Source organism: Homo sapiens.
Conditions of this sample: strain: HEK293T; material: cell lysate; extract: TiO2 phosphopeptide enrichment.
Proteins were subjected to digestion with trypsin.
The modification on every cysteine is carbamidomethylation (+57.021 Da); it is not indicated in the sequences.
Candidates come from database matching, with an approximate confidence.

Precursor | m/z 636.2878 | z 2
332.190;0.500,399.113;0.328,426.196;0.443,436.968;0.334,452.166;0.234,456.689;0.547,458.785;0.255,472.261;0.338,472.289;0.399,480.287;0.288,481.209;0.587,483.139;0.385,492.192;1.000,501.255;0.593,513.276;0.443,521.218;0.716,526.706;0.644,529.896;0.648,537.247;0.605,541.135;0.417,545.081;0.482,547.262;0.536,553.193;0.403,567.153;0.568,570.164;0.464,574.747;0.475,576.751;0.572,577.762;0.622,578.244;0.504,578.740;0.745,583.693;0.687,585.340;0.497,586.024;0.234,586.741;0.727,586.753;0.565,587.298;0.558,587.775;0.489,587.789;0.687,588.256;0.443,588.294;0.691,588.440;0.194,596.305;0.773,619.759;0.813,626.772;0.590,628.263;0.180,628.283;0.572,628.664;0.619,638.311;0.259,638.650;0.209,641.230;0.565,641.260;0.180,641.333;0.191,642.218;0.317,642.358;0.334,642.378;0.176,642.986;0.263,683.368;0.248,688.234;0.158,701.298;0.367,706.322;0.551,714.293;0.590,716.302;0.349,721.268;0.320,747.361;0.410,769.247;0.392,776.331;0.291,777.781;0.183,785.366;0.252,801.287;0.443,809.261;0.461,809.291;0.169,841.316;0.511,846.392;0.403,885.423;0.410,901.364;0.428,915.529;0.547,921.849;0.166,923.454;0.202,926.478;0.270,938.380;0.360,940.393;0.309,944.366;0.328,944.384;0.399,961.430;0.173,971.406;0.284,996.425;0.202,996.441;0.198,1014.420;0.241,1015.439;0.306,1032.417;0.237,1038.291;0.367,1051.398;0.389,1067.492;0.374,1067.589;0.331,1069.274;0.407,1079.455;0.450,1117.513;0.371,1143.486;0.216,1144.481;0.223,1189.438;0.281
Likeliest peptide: KEEY[+79.9663]GPGVQGK
ID confidence: probable, 90%
Other contenders: none in contention
Elemental formula: C52H83N14O21P; Precursor error: +1.2 ppm; Intensity explained: 10%; Species: Homo sapiens; Observed mass: 1270.561 Da
Fragment ions: y3 332.19; y6 585.34; parent-H3PO4^2 587.30; y7 642.36; b7 841.32; b8 940.39; y9-H2O 996.43; y9 1014.42; b9-NH3 1051.40; y10 1143.49; y10 13C 1144.48